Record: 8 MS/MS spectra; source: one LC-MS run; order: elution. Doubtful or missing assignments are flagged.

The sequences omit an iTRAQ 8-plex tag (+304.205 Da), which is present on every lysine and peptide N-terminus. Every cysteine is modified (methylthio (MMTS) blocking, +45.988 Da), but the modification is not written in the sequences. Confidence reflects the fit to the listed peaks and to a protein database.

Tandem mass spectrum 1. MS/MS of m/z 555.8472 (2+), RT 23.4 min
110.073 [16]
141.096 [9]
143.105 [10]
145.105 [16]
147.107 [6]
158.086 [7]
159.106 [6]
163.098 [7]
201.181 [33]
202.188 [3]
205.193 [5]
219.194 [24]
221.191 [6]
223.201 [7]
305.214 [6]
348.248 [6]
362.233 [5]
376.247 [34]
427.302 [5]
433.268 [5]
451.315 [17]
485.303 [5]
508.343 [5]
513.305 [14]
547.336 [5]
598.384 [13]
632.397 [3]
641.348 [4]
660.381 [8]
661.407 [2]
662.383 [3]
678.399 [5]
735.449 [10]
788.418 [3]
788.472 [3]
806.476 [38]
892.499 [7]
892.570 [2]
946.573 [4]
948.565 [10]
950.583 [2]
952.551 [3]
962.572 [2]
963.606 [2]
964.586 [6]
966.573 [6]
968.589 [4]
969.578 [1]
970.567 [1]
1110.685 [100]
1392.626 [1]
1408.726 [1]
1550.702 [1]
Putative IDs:
#1 ARGIPHR (low, 60%)
Peak identities:
110.073,imm H
305.214,whole tag
348.248,a1
376.247,b1
547.336,precursor-NH3 2+
735.449,y6
1110.685,precursor

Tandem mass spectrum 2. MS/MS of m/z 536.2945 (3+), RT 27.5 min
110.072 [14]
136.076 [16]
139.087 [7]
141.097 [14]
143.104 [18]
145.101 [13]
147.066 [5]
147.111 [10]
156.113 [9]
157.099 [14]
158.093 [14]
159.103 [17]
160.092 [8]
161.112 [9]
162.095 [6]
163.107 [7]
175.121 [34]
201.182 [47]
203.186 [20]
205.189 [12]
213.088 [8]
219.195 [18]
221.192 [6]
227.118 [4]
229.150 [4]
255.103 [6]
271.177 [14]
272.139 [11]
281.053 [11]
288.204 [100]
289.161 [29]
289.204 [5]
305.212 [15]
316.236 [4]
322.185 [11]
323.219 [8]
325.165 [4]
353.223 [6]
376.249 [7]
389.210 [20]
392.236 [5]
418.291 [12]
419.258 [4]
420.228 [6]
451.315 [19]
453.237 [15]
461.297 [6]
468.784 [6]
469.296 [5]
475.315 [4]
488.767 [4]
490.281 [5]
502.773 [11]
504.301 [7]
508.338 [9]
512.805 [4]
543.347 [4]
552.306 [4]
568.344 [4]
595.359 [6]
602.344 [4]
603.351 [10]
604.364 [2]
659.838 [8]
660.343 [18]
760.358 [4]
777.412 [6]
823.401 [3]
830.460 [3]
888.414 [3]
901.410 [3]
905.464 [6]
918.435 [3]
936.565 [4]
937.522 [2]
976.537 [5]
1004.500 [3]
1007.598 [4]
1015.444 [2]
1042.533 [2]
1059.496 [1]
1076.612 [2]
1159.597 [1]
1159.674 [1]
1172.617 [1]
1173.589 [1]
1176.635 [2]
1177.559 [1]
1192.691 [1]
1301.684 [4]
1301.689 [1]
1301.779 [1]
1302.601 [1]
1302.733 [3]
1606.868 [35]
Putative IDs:
#1 SRNDQVVTDLR (fairly high, 95%)
Backbone bonds with an ion: 6 of 10 | Protein match: Argininosuccinate lyase (ASL, P04424) | Order not shown by the fragments: S1-D4, T8-D9
Peak identities:
158.093,y1-NH3
175.121,y1
271.177,y2-NH3
288.204,y2
305.212,whole tag
389.210,b4 2+
453.237,b5 2+
502.773,b6 2+
552.306,b7 2+
603.351,y5
660.343,b9 2+
777.412,b4
830.460,y7
905.464,b5
1042.533,y9-NH3
1301.684,b9-H2O
1606.868,precursor

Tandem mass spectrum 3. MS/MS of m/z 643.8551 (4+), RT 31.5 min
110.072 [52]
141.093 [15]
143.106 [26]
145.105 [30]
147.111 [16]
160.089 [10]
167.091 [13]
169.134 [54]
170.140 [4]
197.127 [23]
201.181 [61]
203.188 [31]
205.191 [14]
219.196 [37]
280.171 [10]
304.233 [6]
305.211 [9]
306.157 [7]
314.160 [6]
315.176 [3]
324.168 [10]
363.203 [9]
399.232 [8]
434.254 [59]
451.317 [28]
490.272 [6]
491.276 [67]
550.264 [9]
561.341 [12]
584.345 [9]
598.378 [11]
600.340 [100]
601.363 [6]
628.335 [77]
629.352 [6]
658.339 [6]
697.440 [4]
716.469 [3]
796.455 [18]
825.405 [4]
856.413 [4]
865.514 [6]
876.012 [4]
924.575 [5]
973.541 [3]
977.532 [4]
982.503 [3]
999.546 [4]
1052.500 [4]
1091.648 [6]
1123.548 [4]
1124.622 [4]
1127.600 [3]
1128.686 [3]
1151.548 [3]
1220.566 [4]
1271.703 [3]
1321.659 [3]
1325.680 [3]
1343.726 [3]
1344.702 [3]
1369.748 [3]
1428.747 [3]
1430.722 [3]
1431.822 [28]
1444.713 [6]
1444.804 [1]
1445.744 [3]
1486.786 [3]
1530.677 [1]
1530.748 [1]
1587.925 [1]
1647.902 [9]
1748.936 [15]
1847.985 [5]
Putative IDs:
#1 EGHPVTSEPSRPEPAVFK (high, 99%)
Backbone bonds with an ion: 11 of 17 | Protein match: Thiosulfate sulfurtransferase (TST, Q16762) | Order not shown by the fragments: S7-E8, P9-S10, P12-V16
Peak identities:
110.072,imm H
169.134,internal PV-CO
197.127,internal PV
305.211,whole tag
363.203,b4 2+
434.254,b1
451.317,y1
491.276,b2
598.378,y2
600.340,a3
628.335,b3
1091.648,y7
1123.548,b8-H2O
1325.680,b10
1431.822,y10
1647.902,y12
1748.936,y13
1847.985,y14

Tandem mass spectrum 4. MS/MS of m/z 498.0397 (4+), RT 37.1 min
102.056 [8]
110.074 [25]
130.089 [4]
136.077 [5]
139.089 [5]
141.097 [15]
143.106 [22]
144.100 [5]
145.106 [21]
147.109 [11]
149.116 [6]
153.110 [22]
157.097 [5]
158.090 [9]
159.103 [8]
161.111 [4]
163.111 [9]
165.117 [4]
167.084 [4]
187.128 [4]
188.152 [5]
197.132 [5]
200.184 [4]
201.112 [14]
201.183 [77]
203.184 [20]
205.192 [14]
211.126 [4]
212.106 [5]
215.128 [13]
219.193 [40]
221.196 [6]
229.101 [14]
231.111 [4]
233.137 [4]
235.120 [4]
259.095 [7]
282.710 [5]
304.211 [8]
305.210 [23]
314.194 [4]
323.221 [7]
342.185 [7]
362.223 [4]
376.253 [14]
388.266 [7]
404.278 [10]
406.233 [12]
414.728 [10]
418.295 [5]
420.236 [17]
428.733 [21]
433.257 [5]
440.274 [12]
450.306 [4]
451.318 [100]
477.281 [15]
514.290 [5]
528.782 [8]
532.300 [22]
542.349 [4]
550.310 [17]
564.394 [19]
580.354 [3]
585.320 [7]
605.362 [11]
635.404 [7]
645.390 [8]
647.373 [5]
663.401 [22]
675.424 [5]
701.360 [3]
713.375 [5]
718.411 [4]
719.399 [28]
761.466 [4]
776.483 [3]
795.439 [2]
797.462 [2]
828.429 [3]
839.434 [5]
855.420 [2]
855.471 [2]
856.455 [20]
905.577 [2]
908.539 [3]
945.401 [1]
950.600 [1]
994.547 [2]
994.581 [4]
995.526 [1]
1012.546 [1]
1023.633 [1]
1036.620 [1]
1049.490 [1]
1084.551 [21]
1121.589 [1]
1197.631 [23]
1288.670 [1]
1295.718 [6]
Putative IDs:
#1 TAQNHPMLVELK (high, 98%)
Backbone bonds with an ion: 7 of 11 | Protein match: U6 snRNA-associated Sm-like protein LSm4 (LSM4, Q9Y4Z0) | Order not shown by the fragments: T1-Q3, P6-M7, V9-E10
Peak identities:
102.056,imm E
110.074,imm H
305.210,whole tag
342.185,internal PML
428.733,b5 2+
451.318,y1
564.394,y2
605.362,b3
675.424,y3-H2O
713.375,b10 2+
719.399,b4
839.434,b5-NH3
856.455,b5
1084.551,b7
1197.631,b8

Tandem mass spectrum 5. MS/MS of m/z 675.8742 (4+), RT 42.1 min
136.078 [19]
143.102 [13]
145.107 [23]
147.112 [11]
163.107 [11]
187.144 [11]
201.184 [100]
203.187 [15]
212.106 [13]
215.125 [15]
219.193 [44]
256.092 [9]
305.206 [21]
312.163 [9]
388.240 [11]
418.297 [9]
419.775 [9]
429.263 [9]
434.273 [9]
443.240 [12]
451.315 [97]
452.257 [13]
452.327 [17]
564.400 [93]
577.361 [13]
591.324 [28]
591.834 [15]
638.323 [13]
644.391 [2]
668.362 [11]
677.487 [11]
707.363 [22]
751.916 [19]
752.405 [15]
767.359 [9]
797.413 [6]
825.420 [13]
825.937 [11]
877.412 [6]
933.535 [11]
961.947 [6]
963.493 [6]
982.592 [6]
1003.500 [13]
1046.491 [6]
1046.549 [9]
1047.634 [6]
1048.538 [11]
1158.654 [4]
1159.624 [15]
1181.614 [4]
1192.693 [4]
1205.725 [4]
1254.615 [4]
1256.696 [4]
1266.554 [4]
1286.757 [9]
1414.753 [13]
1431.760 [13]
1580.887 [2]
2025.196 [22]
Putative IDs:
#1 KEEADYSAFGTDTLIK (fairly high, 90%)
Backbone bonds with an ion: 7 of 15 | Protein match: Partitioning defective 6 homolog beta (PARD6B, Q9BYG5) | Order not shown by the fragments: K1-D5, Y6-S7, G10-T13
Peak identities:
136.078,imm Y
451.315,y1
564.400,y2
591.324,b5 2+
677.487,y3
707.363,b7-H2O 2+
751.916,b8 2+
825.420,b9 2+
1003.500,b13-H2O 2+
1414.753,b7-NH3
1431.760,b7

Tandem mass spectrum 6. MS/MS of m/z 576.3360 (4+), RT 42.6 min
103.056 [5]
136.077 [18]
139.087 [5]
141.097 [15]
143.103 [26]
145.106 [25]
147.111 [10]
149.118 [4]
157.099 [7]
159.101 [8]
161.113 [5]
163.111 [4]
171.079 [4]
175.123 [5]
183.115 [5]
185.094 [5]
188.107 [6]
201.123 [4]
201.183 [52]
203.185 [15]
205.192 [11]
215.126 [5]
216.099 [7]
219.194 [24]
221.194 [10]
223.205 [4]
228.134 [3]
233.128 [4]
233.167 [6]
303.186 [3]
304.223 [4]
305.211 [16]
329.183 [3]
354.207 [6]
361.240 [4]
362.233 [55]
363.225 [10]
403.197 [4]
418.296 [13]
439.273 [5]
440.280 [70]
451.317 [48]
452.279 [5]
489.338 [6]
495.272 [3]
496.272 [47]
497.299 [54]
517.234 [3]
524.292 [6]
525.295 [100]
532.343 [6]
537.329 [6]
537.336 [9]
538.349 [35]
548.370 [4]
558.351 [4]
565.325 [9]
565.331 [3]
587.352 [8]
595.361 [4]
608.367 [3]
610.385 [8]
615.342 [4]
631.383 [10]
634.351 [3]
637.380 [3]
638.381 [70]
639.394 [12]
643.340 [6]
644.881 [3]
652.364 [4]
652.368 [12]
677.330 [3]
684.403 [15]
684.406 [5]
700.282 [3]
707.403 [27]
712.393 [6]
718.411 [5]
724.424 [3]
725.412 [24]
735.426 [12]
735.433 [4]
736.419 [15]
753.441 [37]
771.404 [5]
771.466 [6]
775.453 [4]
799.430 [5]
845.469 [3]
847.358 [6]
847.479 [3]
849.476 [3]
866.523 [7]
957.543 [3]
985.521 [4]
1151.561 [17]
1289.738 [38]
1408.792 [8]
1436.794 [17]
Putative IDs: unidentified

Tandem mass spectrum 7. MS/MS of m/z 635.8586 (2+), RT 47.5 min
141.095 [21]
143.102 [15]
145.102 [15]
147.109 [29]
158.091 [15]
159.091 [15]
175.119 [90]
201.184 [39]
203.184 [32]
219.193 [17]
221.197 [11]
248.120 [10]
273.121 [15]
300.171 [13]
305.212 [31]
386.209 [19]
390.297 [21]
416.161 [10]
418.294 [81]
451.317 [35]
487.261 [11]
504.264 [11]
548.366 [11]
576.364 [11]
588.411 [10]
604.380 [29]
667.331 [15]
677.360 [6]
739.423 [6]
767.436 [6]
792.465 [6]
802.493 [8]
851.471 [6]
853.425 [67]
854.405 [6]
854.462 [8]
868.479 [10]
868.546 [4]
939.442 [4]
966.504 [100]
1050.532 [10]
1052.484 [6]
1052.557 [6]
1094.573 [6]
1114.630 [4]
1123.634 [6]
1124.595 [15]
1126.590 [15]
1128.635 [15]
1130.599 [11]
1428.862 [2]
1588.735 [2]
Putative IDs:
#1 LWYTLDR (fairly high, 95%)
Backbone bonds with an ion: 5 of 6 | Order not shown by the fragments: L5-D6
Peak identities:
158.091,y1-NH3
159.091,imm W
175.119,y1
273.121,y2-NH3
305.212,whole tag
386.209,y3-NH3
390.297,a1
418.294,b1
487.261,y4-NH3
604.380,b2
667.331,y5
767.436,b3
853.425,y6
868.479,b4

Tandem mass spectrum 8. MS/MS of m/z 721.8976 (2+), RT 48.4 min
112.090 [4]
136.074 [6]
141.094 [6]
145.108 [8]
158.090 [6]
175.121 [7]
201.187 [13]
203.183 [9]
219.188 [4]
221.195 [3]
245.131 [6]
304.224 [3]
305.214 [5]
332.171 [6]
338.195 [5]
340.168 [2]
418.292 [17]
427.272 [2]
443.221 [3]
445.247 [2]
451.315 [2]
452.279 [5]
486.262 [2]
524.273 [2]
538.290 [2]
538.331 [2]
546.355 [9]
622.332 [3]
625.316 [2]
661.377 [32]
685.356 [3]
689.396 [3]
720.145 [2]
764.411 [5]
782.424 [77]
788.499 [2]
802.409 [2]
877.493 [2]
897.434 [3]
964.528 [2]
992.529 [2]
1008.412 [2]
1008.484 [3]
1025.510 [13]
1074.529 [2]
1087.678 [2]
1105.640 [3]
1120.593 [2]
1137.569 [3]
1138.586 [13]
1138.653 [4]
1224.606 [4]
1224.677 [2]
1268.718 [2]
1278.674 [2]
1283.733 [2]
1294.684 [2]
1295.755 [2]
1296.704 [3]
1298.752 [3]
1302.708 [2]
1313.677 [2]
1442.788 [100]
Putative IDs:
#1 LQDPFSLYR (high, 99%)
Backbone bonds with an ion: 8 of 8 | Protein match: Succinate dehydrogenase [ubiquinone] iron-sulfur subunit, mitochondrial (SDHB, P21912) | Order not shown by the fragments: none
Peak identities:
136.074,imm Y
158.090,y1-NH3
175.121,y1
418.292,b1
538.290,y4
546.355,b2
661.377,b3
685.356,y5
764.411,y6-H2O
782.424,y6
897.434,y7
964.528,a6
992.529,b6
1008.484,y8-NH3
1025.510,y8
1105.640,b7
1442.788,precursor

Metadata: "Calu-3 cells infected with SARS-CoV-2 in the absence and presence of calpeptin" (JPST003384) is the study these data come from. Taxonomy: Homo sapiens. Cell lysate proteins digested and fractionated (apparently cation exchange, CEX fractions); 85 min LC gradient on a TripleTOF 5600. The protease here was trypsin. Spectrometer: TripleTOF 5600.